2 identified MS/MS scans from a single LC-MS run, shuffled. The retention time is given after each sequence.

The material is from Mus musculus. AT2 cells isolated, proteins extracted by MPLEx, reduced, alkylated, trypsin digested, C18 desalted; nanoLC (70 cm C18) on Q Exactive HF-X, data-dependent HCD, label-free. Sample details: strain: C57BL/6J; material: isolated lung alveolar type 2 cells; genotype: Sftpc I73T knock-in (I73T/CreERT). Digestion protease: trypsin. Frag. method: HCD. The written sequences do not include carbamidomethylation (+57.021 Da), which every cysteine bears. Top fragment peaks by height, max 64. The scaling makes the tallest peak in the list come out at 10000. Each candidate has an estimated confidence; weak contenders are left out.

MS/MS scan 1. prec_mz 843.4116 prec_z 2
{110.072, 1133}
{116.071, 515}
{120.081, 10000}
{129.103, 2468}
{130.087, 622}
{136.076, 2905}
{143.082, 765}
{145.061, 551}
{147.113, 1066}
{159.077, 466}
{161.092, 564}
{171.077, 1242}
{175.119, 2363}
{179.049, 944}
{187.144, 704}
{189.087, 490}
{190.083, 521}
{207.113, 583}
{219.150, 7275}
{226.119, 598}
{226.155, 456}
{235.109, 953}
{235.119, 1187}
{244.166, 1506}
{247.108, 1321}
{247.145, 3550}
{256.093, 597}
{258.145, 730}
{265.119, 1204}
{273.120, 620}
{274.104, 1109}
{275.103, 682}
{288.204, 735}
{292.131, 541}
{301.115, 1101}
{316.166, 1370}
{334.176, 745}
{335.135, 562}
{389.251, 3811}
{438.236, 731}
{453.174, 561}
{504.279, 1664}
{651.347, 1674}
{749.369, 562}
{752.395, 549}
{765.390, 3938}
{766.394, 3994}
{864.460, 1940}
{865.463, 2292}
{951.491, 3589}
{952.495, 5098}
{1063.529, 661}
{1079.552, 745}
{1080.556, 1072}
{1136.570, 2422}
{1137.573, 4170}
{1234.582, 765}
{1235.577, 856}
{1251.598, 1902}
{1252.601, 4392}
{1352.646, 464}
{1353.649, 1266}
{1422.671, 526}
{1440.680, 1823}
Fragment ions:
120.081  imm F
161.092  ST-CO internal
171.077  ST-H2O internal
175.119  y1
189.087  ST internal
207.113  FS-CO internal
219.150  a2
235.109  FS internal
247.145  b2
256.093  TN(deam)G-H2O internal
273.120  GQS internal
274.104  TN(deam)G internal
288.204  y2
301.115  N(deam)GQ internal
316.166  b3-H2O
334.176  b3
389.251  y3
504.279  y4
651.347  y5
765.390  y6
864.460  y7
951.491  y8
1079.552  y9
1136.570  y10
1234.582  y11-NH3
1235.577  y11-NH3 isotope
1251.598  y11
1352.646  y12
Plausible peptides:
1. VFSTN(deam)GQSVNFDTIR (prob. 0.98)
Elution time: 85.8 minutes

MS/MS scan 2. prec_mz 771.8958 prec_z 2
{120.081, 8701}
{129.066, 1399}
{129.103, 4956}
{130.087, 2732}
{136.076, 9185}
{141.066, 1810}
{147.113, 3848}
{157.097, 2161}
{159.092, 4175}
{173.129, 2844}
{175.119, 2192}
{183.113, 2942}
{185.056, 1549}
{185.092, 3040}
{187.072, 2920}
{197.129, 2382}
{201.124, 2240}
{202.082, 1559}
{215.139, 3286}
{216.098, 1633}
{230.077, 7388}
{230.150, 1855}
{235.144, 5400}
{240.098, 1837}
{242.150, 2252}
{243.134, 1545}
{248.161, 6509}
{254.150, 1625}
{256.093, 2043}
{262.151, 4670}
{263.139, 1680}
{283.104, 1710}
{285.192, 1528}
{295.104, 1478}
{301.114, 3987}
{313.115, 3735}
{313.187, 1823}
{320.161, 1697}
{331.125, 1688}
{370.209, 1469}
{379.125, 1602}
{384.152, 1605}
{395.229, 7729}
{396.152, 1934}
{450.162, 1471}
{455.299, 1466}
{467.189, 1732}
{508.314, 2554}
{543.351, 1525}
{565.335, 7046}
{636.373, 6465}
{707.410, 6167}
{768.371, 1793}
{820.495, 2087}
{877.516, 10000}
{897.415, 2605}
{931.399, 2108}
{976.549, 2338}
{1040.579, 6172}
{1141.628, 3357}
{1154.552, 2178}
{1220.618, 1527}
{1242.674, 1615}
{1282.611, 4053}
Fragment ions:
120.081  imm F
129.066  AG internal
129.103  y1-H2O
130.087  y1-NH3
136.076  imm Y
147.113  y1
187.072  b2
202.082  N(deam)N-CO internal
216.098  NT internal
230.077  N(deam)N internal
230.150  y2-H2O
242.150  GLA internal
248.161  y2
283.104  b3-H2O
301.114  b3
313.115  N(deam)NT-H2O internal
313.187  GLAA internal
331.125  N(deam)NT internal
384.152  b4-H2O
395.229  y3
508.314  y4
565.335  y5
636.373  y6
707.410  y7
820.495  y8
877.516  y9
1040.579  y10
1141.628  y11
1242.674  y12
Plausible peptides:
1. AN(deam)NTTYGLAAGLFTK (prob. 0.95)
Elution time: 105.7 minutes